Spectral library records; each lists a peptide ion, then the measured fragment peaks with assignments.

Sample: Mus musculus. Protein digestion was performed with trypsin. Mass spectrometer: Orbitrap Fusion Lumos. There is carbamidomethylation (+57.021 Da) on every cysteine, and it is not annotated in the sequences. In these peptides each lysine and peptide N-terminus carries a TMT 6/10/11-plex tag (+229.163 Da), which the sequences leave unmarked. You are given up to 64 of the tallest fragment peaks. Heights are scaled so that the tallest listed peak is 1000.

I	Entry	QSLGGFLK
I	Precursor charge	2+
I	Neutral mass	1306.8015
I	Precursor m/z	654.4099
mz | height | label
230.171 | 1000 | cleaved tag
376.277 | 438 | y1+
358.230 | 427 | b1+
1150.686 | 350 | 
445.262 | 349 | b2+
750.473 | 310 | y5+
819.459 | 254 | b6+
330.235 | 253 | a1+
950.589 | 230 | y7+
672.390 | 201 | b5+
1153.694 | 194 | 
489.361 | 191 | y2+
248.181 | 189 | 
791.464 | 180 | a6+
1149.686 | 165 | 
558.347 | 155 | b3+
615.368 | 124 | b4+
863.558 | 118 | y6+
932.543 | 113 | b7+
530.351 | 112 | a3+
693.452 | 109 | y4+
417.267 | 104 | a2+
188.160 | 93 | 
176.160 | 90 | 
636.430 | 82 | y3+
247.197 | 72 | 
173.150 | 71 | 
1078.649 | 67 | 
120.081 | 59 | immonium F
186.153 | 55 | 
175.157 | 52 | 
540.336 | 42 | b3-H2O+
427.252 | 42 | b2-H2O+
645.898 | 40 | precursor-NH3++
1133.666 | 40 | 
645.404 | 38 | precursor-H2O++
1132.668 | 36 | 
1061.624 | 35 | 
904.549 | 31 | a7+
229.168 | 29 | 
1135.674 | 26 | 
529.336 | 21 | 
593.347 | 20 | 
644.395 | 20 | a5+
434.241 | 20 | 
415.251 | 20 | 
347.209 | 19 | 
262.119 | 19 | internal GGF
444.225 | 18 | 
375.204 | 18 | internal LGGF
1060.638 | 18 | 
463.309 | 18 | 
158.137 | 17 | 
173.129 | 17 | 
218.151 | 16 | 
219.148 | 16 | 
512.341 | 16 | 
313.245 | 15 | 
1120.662 | 15 | 
949.575 | 14 | 
462.236 | 14 | 
155.126 | 13 | 
229.187 | 13 | 
331.255 | 13 | 
$$$$
Match confidence: 0.99

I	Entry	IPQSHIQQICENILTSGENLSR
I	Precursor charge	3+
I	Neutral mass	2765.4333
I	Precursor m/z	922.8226
mz | height | label
396.733 | 1000 | b5++
343.255 | 994 | b1+
382.736 | 979 | 
655.399 | 914 | b4+
230.171 | 765 | cleaved tag
792.458 | 553 | b5+
517.305 | 509 | b7++
568.367 | 489 | b3+
315.260 | 453 | a1+
976.508 | 406 | y9+
387.728 | 385 | b5-H2O++
581.334 | 356 | b8++
863.424 | 349 | y8+
453.275 | 304 | b6++
175.119 | 292 | y1+
637.389 | 263 | b4-H2O+
404.124 | 230 | internal CEN
489.279 | 208 | y4+
762.376 | 208 | y7+
1493.712 | 202 | y13+ iso1
1492.708 | 184 | y13+
197.104 | 174 | internal SH-CO
525.818 | 174 | 
905.542 | 169 | b6+
450.211 | 168 | internal PQSH
764.463 | 167 | a5+
1203.635 | 156 | y11+
373.730 | 152 | 
627.404 | 152 | a4+
439.277 | 143 | 
675.344 | 127 | y6+
563.295 | 122 | internal PQSHI
290.081 | 119 | internal CE
1089.592 | 116 | y10+
472.253 | 113 | y4-NH3+
461.788 | 107 | 
1332.677 | 107 | y12+
257.125 | 103 | internal QQ
200.140 | 102 | 
226.119 | 101 | internal PQ
638.385 | 99 | 
313.151 | 98 | internal PQS
422.216 | 92 | 
242.151 | 91 | internal IQ
1606.795 | 91 | 
179.093 | 89 | 
240.098 | 88 | 
133.043 | 88 | immonium C(cam)
517.209 | 88 | internal ICEN
262.152 | 82 | y2+
819.409 | 81 | 
370.210 | 79 | internal IQQ
535.300 | 79 | 
540.372 | 79 | a3+
158.093 | 78 | y1-NH3+
353.183 | 75 | 
567.337 | 75 | 
239.114 | 72 | 
225.099 | 72 | internal SH
691.354 | 69 | internal PQSHIQ
375.236 | 68 | y3+
637.876 | 67 | b9++
1033.601 | 66 | b7+
244.093 | 66 | internal EN
$$$$
Match confidence: 0.99

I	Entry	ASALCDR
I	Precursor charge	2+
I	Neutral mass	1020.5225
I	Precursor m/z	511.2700
mz | height | label
246.157 | 1000 | 
175.119 | 773 | y1+
230.171 | 483 | cleaved tag
459.277 | 351 | b3+
776.382 | 314 | 
864.404 | 313 | 
867.413 | 244 | 
866.414 | 216 | 
572.361 | 214 | b4+
158.093 | 198 | y1-NH3+
863.404 | 195 | 
317.203 | 174 | 
133.043 | 159 | immonium C(cam)
590.318 | 130 | 
388.240 | 121 | b2+
721.331 | 107 | y6+
430.287 | 105 | 
229.130 | 104 | 
792.367 | 97 | 
433.150 | 92 | y3-NH3+
847.419 | 90 | b6+
301.208 | 83 | b1+
273.213 | 78 | a1+
431.283 | 72 | a3+
704.398 | 68 | a5+
661.354 | 64 | 
376.276 | 60 | 
863.483 | 60 | 
188.160 | 59 | 
544.367 | 56 | a4+
289.208 | 54 | 
667.317 | 54 | 
846.381 | 54 | 
562.323 | 50 | 
273.120 | 47 | y2-NH3+
499.308 | 45 | 
849.391 | 44 | 
276.065 | 43 | 
402.292 | 41 | 
186.153 | 39 | 
465.765 | 38 | 
290.146 | 38 | y2+
173.150 | 38 | 
136.076 | 36 | 
732.392 | 36 | b5+
634.299 | 36 | y5+
347.103 | 34 | 
866.493 | 34 | 
633.360 | 33 | 
212.103 | 32 | 
176.160 | 32 | 
157.109 | 32 | y1-H2O+
360.245 | 31 | a2+
447.314 | 30 | 
546.235 | 30 | y4-NH3+
641.383 | 29 | 
589.387 | 28 | 
847.373 | 27 | 
865.494 | 26 | 
862.487 | 25 | 
432.229 | 25 | 
479.780 | 25 | 
441.266 | 23 | b3-H2O+
450.177 | 23 | y3+
$$$$
Match confidence: 0.99

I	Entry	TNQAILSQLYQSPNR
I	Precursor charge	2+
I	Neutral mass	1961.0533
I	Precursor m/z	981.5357
mz | height | label
230.171 | 1000 | cleaved tag
644.357 | 835 | b4+
757.442 | 542 | b5+
573.320 | 470 | b3+
369.189 | 413 | y3-NH3+
545.325 | 333 | a3+
1804.936 | 327 | 
445.261 | 312 | b2+
175.119 | 297 | y1+
386.215 | 294 | y3+
331.219 | 276 | b1+
303.224 | 275 | a1+
870.526 | 272 | b6+
1205.629 | 216 | y10+
462.288 | 207 | 
329.183 | 202 | internal LSQ
957.557 | 197 | b7+
1092.544 | 193 | y9+
212.103 | 192 | internal PN
216.098 | 192 | internal SQ
1085.616 | 188 | b8+
136.076 | 178 | immonium Y
188.160 | 172 | 
473.248 | 168 | y4+
173.150 | 164 | 
138.055 | 164 | 
248.181 | 164 | 
186.153 | 164 | 
272.136 | 163 | y2-NH3+
158.093 | 144 | y1-NH3+
764.369 | 134 | y6+
379.226 | 134 | 
1198.698 | 134 | b9+
442.266 | 132 | internal ILSQ
616.362 | 131 | a4+
729.444 | 129 | a5+
1389.747 | 128 | y12+
1318.715 | 127 | y11+
456.220 | 126 | y4-NH3+
601.308 | 122 | y5+
1631.847 | 120 | y14+
176.160 | 115 | 
479.283 | 110 | 
740.418 | 107 | b5-NH3+
287.192 | 105 | 
178.301 | 105 | 
326.183 | 97 | 
417.267 | 92 | a2+
1067.607 | 91 | b8-H2O+
229.130 | 91 | 
230.163 | 91 | 
974.582 | 88 | 
311.172 | 86 | internal LSQ-H2O
314.147 | 85 | internal NQA
627.331 | 81 | b4-NH3+
607.878 | 80 | 
492.249 | 78 | internal SQLY
1173.604 | 77 | 
584.279 | 77 | y5-NH3+
590.370 | 74 | 
244.094 | 73 | 
175.156 | 72 | 
1175.617 | 69 | 
352.162 | 68 | 
$$$$
Match confidence: 0.99